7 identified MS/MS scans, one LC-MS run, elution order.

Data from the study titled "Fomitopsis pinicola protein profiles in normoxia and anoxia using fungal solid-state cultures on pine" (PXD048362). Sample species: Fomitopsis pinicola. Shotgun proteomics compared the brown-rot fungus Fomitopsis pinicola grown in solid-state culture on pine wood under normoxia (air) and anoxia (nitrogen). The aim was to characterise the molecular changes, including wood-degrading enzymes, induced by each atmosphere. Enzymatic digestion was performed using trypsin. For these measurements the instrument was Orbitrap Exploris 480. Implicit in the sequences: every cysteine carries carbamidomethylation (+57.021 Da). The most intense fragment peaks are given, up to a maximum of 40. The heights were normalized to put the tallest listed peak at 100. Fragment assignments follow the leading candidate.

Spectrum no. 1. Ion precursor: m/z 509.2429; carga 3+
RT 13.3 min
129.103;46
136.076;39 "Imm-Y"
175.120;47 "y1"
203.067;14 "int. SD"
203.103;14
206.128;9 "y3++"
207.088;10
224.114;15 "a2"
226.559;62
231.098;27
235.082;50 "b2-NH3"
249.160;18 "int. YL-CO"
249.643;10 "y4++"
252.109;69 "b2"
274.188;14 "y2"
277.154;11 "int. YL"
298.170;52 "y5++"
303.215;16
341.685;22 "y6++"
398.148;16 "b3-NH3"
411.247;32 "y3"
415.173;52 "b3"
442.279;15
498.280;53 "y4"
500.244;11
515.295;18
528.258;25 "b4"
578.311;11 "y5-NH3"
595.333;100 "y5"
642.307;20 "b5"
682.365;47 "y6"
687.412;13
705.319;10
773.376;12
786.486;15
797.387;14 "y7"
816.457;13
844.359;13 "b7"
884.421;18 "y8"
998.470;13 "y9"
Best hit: NHYLNSDSPSHVR
Chance of being right: 99%

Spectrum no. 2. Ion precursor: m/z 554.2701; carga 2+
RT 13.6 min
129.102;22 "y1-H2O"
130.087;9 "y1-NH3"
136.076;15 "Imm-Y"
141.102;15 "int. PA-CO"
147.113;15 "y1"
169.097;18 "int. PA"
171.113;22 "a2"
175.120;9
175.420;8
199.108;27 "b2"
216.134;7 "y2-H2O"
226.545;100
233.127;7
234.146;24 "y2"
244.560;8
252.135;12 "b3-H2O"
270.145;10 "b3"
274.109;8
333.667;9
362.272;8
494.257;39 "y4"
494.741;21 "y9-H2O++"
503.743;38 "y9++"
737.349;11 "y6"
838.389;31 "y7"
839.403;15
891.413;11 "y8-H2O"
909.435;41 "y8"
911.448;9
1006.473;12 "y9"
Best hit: TPATNEPYSK
Chance of being right: 99%

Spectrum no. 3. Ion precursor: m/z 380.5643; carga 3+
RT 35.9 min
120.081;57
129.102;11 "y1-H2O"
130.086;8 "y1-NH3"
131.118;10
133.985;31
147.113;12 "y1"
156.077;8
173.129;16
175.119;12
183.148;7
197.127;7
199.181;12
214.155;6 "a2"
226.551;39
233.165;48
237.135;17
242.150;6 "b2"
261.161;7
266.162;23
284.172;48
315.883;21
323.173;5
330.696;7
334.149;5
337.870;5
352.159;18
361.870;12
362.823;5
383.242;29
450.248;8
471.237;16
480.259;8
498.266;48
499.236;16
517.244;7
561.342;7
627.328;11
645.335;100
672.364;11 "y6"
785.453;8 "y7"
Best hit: LQIISIHTSK
Chance of being right: 90%

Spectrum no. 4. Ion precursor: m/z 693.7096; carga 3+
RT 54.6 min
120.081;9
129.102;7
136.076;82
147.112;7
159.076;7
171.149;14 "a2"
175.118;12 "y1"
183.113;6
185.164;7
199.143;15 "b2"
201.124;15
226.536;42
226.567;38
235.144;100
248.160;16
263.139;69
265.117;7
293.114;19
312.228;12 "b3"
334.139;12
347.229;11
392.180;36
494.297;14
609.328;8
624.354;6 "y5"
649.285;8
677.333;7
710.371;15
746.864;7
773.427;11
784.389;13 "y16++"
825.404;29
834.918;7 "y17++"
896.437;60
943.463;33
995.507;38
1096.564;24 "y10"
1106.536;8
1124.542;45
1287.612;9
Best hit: VVIVTGGNSGVGCAAIQHLAR
Chance of being right: 90%
Probably mixed in: VYEVADTDFVTK, charge 2, m/z 693.84; its peaks: y1 147.112, y2 248.160, b2 263.139, y3 347.229, b3 392.180, y4 494.297, y6 710.371, y8 896.437, y9 995.507, y10 1124.542, y11 1287.612

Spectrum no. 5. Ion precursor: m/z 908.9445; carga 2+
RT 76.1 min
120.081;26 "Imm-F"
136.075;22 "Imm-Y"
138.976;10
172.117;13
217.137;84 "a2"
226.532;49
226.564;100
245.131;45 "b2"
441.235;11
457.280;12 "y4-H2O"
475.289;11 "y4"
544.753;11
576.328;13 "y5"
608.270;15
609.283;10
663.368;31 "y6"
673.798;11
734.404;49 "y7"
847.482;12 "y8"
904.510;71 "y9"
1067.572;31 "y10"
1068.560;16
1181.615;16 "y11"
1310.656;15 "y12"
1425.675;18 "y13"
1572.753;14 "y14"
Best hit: MLFDENYGLASTQSLK
Chance of being right: 99%

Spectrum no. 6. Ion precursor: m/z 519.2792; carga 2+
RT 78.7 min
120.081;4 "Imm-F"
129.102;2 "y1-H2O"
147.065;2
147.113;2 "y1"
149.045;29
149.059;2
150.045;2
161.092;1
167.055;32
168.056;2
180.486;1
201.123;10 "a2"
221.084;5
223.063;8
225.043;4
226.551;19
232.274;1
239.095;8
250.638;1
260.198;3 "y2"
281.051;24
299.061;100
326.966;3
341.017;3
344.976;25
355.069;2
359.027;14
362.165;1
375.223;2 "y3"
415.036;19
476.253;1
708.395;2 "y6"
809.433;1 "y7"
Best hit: DLTSFVDLK
Chance of being right: 90%

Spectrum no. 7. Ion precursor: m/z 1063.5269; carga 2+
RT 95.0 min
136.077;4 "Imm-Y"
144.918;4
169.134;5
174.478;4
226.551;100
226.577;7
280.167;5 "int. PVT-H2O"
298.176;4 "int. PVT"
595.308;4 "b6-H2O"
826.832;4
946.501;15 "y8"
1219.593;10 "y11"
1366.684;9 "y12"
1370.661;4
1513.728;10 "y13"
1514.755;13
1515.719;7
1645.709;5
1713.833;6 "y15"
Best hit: TDPVTVFFGSEPSPYVEVR
Chance of being right: 90%